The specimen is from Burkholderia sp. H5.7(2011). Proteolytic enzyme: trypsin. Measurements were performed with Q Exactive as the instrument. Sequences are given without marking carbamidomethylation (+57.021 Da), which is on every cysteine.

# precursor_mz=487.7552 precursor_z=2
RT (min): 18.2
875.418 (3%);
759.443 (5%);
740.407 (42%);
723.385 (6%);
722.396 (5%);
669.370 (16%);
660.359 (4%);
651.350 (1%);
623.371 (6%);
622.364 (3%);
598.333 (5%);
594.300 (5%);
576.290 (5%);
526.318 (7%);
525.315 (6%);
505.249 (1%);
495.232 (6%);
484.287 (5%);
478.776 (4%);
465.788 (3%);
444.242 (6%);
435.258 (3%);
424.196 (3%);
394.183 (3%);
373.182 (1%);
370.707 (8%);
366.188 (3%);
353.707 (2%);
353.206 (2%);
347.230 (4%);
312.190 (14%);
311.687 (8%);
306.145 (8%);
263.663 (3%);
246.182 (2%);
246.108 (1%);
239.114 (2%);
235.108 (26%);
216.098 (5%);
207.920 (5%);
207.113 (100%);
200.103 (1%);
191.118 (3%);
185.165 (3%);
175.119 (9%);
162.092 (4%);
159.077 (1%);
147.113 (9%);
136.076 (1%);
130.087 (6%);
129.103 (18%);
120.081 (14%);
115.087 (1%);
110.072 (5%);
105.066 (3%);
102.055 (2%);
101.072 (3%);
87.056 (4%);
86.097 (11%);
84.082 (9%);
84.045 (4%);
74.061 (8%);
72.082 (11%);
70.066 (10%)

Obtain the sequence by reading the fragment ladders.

The precursor, m/z 487.7552 with charge state 2+, has neutral mass 973.496 Da.

Take water plus a proton (19.018) as the start and read the y series from the C-terminus:
y1 147.113: +128.095 = K
y2 246.182: +99.069 = V
y3 347.230: +101.048 = T
y4 484.287: +137.057 = H
y5 598.333: +114.046 = N
y6 669.370: +71.037 = A
y7 740.407: +71.037 = A
Gap between the last y ion and the whole peptide (MH+): 234.10 = maybe A + Y, or F + S, or H + P; order not shown

b series (read from the N-terminus; start 1.007, a proton):
b2 235.108: +234.101 = maybe A + Y, or F + S, or H + P; order not shown
b3 306.145: +71.037 = A

So far the sequence reads <234.101>AANHTVK, with masses in place of the unread parts.

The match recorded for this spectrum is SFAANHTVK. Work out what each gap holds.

SF weighs 234.100, for the gap of 234.101.
Its calculated mass is 973.498 Da, and the precursor gives 973.496.

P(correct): 99%
Assigned peaks:
y1: 147.113
y2: 246.182
y3: 347.230
y4: 484.287
y5: 598.333
y6: 669.370
y7: 740.407
y7²⁺: 370.707
y8²⁺: 444.242
b2: 235.108
b3: 306.145
y1-H2O: 129.103
y1-NH3: 130.087
y7-H2O: 722.396
y7-NH3: 723.385
a2: 207.113
int. HT: 239.114
int. AANH: 394.183
int. ANHT: 424.196
immonium V: 72.082
immonium T: 74.061
immonium K-NH3: 84.082
immonium N: 87.056
immonium H: 110.072
immonium F: 120.081